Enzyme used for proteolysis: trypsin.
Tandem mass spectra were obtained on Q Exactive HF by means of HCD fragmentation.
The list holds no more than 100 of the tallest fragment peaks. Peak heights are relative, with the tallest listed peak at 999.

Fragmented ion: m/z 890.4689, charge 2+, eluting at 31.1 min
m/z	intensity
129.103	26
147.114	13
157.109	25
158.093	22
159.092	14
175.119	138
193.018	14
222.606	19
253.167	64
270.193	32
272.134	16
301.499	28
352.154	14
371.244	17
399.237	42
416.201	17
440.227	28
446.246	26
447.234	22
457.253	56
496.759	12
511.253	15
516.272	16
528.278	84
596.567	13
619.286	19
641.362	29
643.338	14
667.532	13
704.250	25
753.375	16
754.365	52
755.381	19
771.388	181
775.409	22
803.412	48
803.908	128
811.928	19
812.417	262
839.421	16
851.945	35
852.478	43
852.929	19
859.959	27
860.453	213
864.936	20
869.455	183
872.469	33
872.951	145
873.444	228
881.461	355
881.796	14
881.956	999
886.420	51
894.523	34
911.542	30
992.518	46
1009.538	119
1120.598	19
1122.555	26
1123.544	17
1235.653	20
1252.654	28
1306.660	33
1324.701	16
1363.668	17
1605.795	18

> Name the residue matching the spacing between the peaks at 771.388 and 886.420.
Here the gap is 115.032, a match for aspartate (D) with its residue mass of 115.027.

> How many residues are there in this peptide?
A total of 14 residues.

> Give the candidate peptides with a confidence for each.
{"IREELPRDQWPANR": 0.99}

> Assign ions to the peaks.
p-NH3++ = 881.956, p-H2O++ = 881.461, y6 = 771.388, y1 = 175.119, b8 = 1009.538, b4 = 528.278, b2-NH3 = 253.167, y4 = 457.253, y6-NH3 = 754.365, y7 = 886.420, b13++ = 803.412, b8-NH3 = 992.518, b3 = 399.237, b7 = 894.523, b10-NH3 = 1306.660, b2 = 270.193, b5 = 641.362, y10 = 1252.654, y4-NH3 = 440.227, y9-NH3 = 1122.555, y1-H2O = 157.109, y1-NH3 = 158.093, b13 = 1605.795, a3 = 371.244, y2-NH3 = 272.134, b4-NH3 = 511.253, y5 = 643.338, imm W = 159.092, b8-NH3++ = 496.759

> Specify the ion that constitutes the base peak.
The peak at m/z 881.956 is the ion p-NH3++, which here means the whole peptide after loss of ammonia.